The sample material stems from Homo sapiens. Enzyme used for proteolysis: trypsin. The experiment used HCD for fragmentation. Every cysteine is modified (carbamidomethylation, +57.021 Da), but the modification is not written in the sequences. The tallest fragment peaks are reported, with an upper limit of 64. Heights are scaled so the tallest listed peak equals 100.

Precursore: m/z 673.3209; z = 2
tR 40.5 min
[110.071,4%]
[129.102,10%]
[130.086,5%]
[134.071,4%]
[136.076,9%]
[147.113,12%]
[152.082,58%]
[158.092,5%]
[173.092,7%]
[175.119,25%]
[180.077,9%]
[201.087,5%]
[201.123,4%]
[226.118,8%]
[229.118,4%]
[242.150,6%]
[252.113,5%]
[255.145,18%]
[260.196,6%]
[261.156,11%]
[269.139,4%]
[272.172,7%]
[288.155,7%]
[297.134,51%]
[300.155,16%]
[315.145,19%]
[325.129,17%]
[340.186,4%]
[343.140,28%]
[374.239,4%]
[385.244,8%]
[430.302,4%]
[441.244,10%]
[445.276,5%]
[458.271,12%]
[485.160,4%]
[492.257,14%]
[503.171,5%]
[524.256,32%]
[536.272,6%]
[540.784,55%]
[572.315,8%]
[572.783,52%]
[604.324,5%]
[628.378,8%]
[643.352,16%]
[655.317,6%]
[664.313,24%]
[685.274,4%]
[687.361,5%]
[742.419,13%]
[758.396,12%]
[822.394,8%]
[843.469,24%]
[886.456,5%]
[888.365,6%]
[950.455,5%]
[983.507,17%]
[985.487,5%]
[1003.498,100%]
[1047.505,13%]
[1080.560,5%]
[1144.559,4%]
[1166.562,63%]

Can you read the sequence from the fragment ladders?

Precursor neutral mass is 1344.627 Da (m/z 673.3209, charge state 2+).

The y-ion series, read from the C-terminus, with a start of 19.018 (water plus a proton):
y1 175.119: +156.101 = R
y? 458.271: +283.152 = a gap, perhaps P + W
y? 572.315: +114.044 = N
y? 643.352: +71.037 = A
y? 742.419: +99.067 = V
y? 843.469: +101.050 = T
y? 1003.498: +160.029 = C(+57.02)
y? 1166.562: +163.064 = Y
Final y -> MH+: 179.07 = H with the terminal +42.01

b ladder from the N-terminus, baseline proton = 1.007:
b1 180.077: +179.070 = H with the terminal +42.01
b2 343.140: +163.063 = Y
b3 503.171: +160.031 = C(+57.02)
b? 888.365: +385.194 = a stretch of undetermined residues

That gives (ac)-HYCTVAN(283.152 Da)R; these steps do not settle the rest.

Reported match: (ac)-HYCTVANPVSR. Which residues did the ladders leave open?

283.152 Da is PVS, whose residues add up to 283.153.
Whole peptide: calculated 1344.624 Da, measured 1344.627.

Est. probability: 0.99
Peak assignments:
1003.498	y9+
1166.562	y10+
152.082	a1+
343.140	b2+
175.119	y1+
843.469	y8+
664.313	prec-H2O++
315.145	a2+
325.129	b2-H2O+
643.352	y6+
742.419	y7+
458.271	y4+
441.244	y4-NH3+
180.077	b1+
136.076	Imm-Y
572.315	y5+
888.365	b7+
985.487	y9-H2O+
503.171	b3+
158.092	y1-NH3+
110.071	Imm-H
201.123	internal TV
485.160	b3-H2O+
685.274	b5-H2O+